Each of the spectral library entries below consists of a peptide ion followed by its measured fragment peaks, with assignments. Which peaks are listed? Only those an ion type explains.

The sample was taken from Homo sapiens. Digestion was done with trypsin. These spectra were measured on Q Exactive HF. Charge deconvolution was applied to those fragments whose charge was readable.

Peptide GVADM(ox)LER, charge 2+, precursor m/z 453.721
157.097	315	b2
158.091	97	y1-NH3
175.119	348	y1
228.134	45	b3
304.160	62	y2
417.244	114	y3
500.281	334	y4-CH4SO
564.280	219	y4
615.309	301	y5-CH4SO
679.305	142	y5
686.346	999	y6-CH4SO
750.343	361	y6
Conf.: 99%

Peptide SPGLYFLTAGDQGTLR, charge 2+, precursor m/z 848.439
157.097	194	a2
175.120	309	y1
185.092	121	b2
242.113	744	b3
268.166	185	internal-PGL
272.161	221	internal-GTL
327.204	371	a4
355.197	301	b4
516.271	509	y10²⁺
574.334	433	y5
746.380	252	y7
817.416	295	y8
918.471	924	y9
1031.543	782	y10
1178.619	999	y11
1341.682	725	y12
Conf.: 99%

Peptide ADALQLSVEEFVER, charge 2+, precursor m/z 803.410
157.133	173	internal-AL-CO
173.128	289	internal-LS-CO
175.119	680	y1
185.128	206	internal-AL
187.070	305	b2
187.107	152	internal-SV
201.122	300	internal-LS
242.149	270	internal-LQ
258.108	767	b3
300.154	163	internal-DAL
679.337	168	y5
808.378	259	y6
907.450	221	y7
994.479	999	y8
1235.619	398	y10
Conf.: 99%

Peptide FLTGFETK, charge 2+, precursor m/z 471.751
147.113	338	y1
230.150	102	y2-H2O
233.164	999	a2
248.160	491	y2
261.159	181	b2
306.144	141	internal-TGF
359.191	223	y3-H2O
377.202	111	y3
435.186	118	internal-TGFE
524.271	107	y4
581.292	251	y5
664.327	105	y6-H2O
682.339	975	y6
777.410	71	y7-H2O
795.420	129	y7
Conf.: 99%

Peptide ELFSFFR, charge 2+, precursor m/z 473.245
175.119	466	y1
215.138	718	a2
243.133	164	b2
305.163	174	y2-NH3
322.187	203	y2
469.252	249	y3
556.286	999	y4
703.351	804	y5
Conf.: 99%